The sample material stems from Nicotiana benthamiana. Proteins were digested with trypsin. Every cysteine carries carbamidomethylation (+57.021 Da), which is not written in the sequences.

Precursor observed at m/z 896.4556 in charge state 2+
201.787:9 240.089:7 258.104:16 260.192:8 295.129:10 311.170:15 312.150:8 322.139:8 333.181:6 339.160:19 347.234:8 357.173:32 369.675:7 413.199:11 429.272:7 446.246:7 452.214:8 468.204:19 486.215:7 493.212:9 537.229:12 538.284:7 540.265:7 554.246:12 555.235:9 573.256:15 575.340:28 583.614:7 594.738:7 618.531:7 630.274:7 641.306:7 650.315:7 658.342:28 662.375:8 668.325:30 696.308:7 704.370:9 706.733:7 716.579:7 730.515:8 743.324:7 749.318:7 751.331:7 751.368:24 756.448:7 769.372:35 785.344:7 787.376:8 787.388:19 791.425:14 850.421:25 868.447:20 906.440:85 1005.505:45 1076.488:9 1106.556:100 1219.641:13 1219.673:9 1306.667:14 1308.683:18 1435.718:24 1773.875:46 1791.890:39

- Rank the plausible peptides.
  EQVESLTVDESDLSLK, 90%

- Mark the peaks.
  m/z 258.104: b2
m/z 260.192: y2
m/z 339.160: b3-H2O
m/z 347.234: y3
m/z 357.173: b3
m/z 468.204: b4-H2O
m/z 486.215: b4
m/z 555.235: b5-H2O
m/z 573.256: b5
m/z 575.340: y5
m/z 662.375: y6
m/z 668.325: b6-H2O
m/z 769.372: b7-H2O
m/z 787.388: b7
m/z 791.425: y7
m/z 868.447: b8-H2O
m/z 906.440: y8
m/z 1005.505: y9
m/z 1106.556: y10
m/z 1219.641: y11
m/z 1306.667: y12
m/z 1435.718: y13
m/z 1791.890: prec

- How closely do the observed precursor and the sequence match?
  The calculated m/z is 896.4466, so the error is +10.1 ppm.